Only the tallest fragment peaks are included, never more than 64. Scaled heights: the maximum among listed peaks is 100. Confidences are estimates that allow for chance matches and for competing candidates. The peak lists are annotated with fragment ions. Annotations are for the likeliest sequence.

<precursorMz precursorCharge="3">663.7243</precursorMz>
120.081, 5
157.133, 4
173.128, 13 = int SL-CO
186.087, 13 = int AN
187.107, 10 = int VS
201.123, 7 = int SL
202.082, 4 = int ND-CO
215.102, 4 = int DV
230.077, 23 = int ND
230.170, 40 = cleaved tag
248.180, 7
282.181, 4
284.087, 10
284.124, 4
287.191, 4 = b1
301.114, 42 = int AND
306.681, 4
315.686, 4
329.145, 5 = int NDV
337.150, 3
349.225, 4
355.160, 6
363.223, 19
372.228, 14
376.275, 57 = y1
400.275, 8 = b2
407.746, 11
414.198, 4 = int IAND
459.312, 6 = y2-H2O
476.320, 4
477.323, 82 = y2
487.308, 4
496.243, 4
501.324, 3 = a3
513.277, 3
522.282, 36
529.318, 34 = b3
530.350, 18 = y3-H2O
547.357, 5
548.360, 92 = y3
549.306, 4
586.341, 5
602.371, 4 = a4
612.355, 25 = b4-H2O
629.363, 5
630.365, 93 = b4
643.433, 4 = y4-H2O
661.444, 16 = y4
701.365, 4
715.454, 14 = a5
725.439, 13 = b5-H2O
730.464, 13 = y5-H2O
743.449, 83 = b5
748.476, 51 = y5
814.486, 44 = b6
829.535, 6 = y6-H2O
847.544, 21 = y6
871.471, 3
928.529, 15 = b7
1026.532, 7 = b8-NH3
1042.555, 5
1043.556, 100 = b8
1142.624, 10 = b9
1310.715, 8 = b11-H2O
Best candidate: (tmt)-GLETIANDVVSLATK(tmt)
Posterior probability: 99%
Alternative assignments: n/a
Modifications: a TMT 6/10/11-plex tag on the N-terminus and a TMT 6/10/11-plex tag on K15; Molecular formula: C82[13C]8H155N19[15N]2O28; Calculated monoisotopic mass: 1988.1560 Da; Mass error: -2.5 ppm; Cleavages seen: 14 of 14; Residues the ladder does not order: none

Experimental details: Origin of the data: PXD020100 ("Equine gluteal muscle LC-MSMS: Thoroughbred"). Sample: Equus caballus. Snap-frozen gluteus medius lysed in RIPA with protease inhibitors, FASP trypsin digestion, TMT11 labelling, fractionation, 125 min PepMap RSLC nanoLC, Q Exactive HF-X, top-20 HCD (120k MS1, 45k MS2). The sample: strain: Thoroughbred; material: gluteus medius muscle; mixed groups: 5 RER-susceptible and 5 control horses in one TMT11 multiplex. Proteins were digested with trypsin.